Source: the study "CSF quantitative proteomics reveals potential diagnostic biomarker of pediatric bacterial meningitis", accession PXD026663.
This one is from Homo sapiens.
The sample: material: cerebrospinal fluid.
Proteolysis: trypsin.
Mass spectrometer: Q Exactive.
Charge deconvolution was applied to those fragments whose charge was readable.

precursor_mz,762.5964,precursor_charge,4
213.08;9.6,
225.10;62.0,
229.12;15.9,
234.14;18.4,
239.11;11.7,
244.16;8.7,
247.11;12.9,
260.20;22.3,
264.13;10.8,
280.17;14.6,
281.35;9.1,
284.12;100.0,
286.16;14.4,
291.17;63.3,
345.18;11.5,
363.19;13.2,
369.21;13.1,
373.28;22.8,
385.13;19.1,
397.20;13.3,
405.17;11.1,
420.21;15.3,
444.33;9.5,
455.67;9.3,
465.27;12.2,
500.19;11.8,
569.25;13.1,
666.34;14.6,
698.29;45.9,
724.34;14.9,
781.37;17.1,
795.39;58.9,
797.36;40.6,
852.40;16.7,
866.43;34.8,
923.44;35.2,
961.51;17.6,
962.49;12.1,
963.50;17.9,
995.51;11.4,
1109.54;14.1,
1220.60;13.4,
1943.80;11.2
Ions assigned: 234.14 y2; 420.21 y3; 666.34 y5; 781.37 y6; 852.40 y7; 923.44 y8; 1220.60 y11; 225.10 b2; 385.13 b3; 569.25 b5; 698.29 b6; 797.36 b7; 284.12 int. PAD; 369.21 int. PSLA; 397.20 int. PADL; 405.17 int. AADF
Call: SHC[Carbamidomethyl]IAEVENDEM[Oxidation]PADLPSLAADFVE[Carbamidomethyl]SK
P(correct): 0.20
Next best: SHC[Carbamidomethyl]IAEVENDEMP[Oxidation]ADLPSLAADFVE[Carbamidomethyl]SK, 0.05; none of these, 0.75
Positional isomers that this scan does not fully resolve.